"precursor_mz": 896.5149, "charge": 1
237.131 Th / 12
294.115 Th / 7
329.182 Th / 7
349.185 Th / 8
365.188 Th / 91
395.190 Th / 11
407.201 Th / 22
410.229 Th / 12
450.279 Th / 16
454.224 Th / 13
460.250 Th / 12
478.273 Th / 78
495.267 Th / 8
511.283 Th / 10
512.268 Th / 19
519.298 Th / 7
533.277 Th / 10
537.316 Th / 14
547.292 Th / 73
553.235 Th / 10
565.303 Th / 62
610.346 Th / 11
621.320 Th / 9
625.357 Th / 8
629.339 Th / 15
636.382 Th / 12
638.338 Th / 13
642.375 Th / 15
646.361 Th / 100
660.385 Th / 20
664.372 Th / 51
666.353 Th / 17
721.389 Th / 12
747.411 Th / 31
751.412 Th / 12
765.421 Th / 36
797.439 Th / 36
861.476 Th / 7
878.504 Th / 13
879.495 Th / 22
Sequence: VHQLSVTL (99%)
Molecular formula: C40H69N11O12 | Precursor mass error: -5.7 ppm | Intensity explained: 73% | Bonds covered: 7 of 7 | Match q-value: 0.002 | Observed mass: 895.508 Da
Fragment matches: b2 237.131, int QLS 329.182, b3 365.188, a4 450.279, b4 478.273, a5 537.316, b5-18 547.292, b5 565.303, a6 636.382, y6-18 642.375, b6-18 646.361, y6 660.385, b6 664.372, b7-18 747.411, b7 765.421, y7 797.439, p-18 878.504, p-17 879.495

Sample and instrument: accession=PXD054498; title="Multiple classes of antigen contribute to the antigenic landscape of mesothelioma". The sample was taken from Homo sapiens. Protease: none. The instrument used was Bruker Daltonics timsTOF series.